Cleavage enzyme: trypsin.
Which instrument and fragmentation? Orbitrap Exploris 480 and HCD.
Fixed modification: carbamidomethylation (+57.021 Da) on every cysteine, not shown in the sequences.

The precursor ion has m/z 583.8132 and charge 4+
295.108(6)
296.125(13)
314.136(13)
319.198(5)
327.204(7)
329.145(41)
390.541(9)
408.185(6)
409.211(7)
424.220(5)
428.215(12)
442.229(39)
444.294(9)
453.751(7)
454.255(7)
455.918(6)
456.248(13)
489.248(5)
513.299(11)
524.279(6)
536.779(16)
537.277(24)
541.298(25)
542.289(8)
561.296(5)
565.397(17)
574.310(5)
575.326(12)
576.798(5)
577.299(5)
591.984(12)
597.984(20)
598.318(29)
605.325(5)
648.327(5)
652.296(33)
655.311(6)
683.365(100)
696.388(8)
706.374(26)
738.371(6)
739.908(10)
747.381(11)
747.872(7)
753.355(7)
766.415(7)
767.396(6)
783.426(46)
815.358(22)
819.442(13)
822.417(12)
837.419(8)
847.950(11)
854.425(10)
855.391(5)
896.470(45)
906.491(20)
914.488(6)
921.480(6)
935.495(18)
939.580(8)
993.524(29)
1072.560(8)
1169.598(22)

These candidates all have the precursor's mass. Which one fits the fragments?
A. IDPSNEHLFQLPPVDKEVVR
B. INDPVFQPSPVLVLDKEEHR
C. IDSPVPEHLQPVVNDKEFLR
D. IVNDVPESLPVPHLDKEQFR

D

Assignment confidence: almost certain
Fragment assignments: 683.365 y11++; 783.426 y13++; 896.470 y15++; 329.145 internal-VND; 442.229 b4; 598.318 y15+++ iso1; 541.298 b5; 1169.598 y9; 597.984 y15+++; 935.495 y7; 536.779 y8++; 314.136 internal-PES; 296.125 internal-PES-H2O; 428.215 internal-VNDV; 822.417 y6; 513.299 a5; 847.950 y14++; 739.908 y12++; 854.425 b8; 390.541 y9+++; 1072.560 y8; 327.204 b3; 767.396 b7; 455.918 y11+++; 524.279 b5-NH3; 577.299 y9-NH3++ iso1; 424.220 b4-H2O; 576.798 y9-NH3++